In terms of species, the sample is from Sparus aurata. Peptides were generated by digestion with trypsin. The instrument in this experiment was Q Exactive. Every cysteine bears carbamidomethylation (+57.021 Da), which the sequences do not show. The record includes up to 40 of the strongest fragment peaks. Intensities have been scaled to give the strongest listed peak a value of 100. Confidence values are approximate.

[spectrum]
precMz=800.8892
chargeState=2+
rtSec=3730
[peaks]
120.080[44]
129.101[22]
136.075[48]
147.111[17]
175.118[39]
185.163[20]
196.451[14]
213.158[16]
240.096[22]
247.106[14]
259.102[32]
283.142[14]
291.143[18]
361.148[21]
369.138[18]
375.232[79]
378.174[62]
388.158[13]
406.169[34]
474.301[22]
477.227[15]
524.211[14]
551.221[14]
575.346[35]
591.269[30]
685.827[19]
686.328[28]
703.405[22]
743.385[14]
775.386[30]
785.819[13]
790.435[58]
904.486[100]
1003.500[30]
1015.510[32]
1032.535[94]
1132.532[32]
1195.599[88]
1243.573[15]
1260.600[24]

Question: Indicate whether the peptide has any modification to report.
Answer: None.

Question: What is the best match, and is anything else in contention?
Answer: SGGGFYQNSQTVSIR
Estimated confidence: confident

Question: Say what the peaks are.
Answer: 904.486 y8 | 1032.535 y9 | 1195.599 y10 | 375.232 y3 | 378.174 a5 | 790.435 y7 | 136.075 imm. Y | 120.080 imm. F | 175.118 y1 | 575.346 y5 | 406.169 b5 | 259.102 b4 | 1015.510 y9-NH3 | 703.405 y6 | 474.301 y4 | 551.221 b6-H2O | 388.158 b5-H2O
Likely also present: VLQQEVEAINGSADK, 2+, precursor 800.91. Ions: 147.111 y1 | 213.158 b2 | 477.227 y5 | 591.269 y6 | 775.386 y8 | 1003.500 y10 | 1132.532 y11 | 1260.600 y12